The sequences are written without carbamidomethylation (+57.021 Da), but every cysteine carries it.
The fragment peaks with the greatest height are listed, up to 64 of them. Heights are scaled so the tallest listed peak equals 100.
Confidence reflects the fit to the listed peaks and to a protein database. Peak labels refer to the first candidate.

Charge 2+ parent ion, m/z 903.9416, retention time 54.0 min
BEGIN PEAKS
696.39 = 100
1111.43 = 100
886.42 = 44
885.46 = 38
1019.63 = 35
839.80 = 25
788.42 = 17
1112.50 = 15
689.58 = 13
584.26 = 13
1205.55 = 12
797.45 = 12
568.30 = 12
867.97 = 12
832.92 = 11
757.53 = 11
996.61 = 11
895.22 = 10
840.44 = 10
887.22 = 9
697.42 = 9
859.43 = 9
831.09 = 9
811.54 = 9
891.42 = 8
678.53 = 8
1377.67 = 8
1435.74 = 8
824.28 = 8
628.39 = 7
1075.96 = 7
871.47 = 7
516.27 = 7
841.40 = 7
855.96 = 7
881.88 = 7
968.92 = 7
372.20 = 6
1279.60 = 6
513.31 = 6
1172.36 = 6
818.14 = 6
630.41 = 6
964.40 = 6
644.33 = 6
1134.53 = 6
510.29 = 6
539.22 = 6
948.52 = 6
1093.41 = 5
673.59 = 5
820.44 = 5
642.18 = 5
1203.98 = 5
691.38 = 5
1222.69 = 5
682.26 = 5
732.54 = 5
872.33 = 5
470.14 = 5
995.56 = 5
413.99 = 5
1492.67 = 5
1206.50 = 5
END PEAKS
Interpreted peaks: 372.20 = y4, 513.31 = b6-H2O, 584.26 = b7-H2O, 678.53 = y7-H2O, 689.58 = y14++, 696.39 = y7, 697.42 = y7 isotope, 788.42 = b9, 797.45 = y16++, 811.54 = y8, 831.09 = b18++, 832.92 = y17++, 859.43 = b10, 895.22 = precursor-H2O++, 948.52 = y9, 996.61 = b11, 1019.63 = y10, 1093.41 = b12-H2O, 1111.43 = b12, 1112.50 = b12 isotope, 1134.53 = y11, 1205.55 = y12, 1206.50 = y12 isotope, 1279.60 = b14, 1377.67 = y14, 1435.74 = b15, 1492.67 = y15
Best match: AAATDTAADAHDPARPGAK, 99%
Modified residues: none
Formula: C74H119N25O28
Precursor error: +1.7 ppm
Matched intensity: 58%
Bond coverage: 13 of 18
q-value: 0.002
Species: Bos taurus
Peptide ends: one end was not made by the enzyme

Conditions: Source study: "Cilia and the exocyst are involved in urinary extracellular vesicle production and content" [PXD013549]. The sample was sourced from Canis lupus familiaris. Digest: trypsin. Measurements were performed with LTQ Orbitrap Elite as the instrument. The fragment scans are low resolution (about ±0.5 m/z).